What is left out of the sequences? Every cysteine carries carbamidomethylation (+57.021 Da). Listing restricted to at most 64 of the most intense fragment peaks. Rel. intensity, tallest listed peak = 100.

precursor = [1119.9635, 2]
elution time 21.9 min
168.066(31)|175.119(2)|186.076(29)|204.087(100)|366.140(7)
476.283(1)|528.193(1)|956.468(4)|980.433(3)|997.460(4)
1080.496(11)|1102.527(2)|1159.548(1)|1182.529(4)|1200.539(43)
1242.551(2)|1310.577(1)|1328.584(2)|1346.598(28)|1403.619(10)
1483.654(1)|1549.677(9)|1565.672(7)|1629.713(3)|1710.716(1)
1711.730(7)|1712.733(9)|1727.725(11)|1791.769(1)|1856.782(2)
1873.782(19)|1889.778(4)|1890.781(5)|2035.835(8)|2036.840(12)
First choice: EDYN(+1241.45)STLR (confidence 90%)
PTMs: an N-glycan of composition HexNAc3Hex3Fuc1 on N4; Theoretical neutral mass: 2237.9057 Da; Error: +3.0 ppm; Share of listed intensity explained: 76%; Cleavages seen: 2 of 7; Precursor neutral mass: 2237.912 Da; Order not fixed by the main ion series: E1-N4, S5-L7
Fragment assignments: [(168.066, "oxonium HexNAc-2H2O"), (175.119, "y1+"), (186.076, "oxonium HexNAc-H2O"), (204.087, "oxonium HexNAc"), (366.140, "oxonium HexHexNAc"), (476.283, "y4+"), (528.193, "oxonium Hex2HexNAc"), (997.460, "Y0+"), (1200.539, "Y1+"), (1346.598, "Y1+Fuc+"), (1403.619, "Y2+"), (1549.677, "Y2+Fuc+"), (1565.672, "Y3+"), (1727.725, "Y4+"), (1889.778, "Y5+"), (1890.781, "Y5+ isotope")]

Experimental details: Peptides were generated by digestion with trypsin. Peptides were fragmented with CID and the spectra were recorded on Q Exactive HF.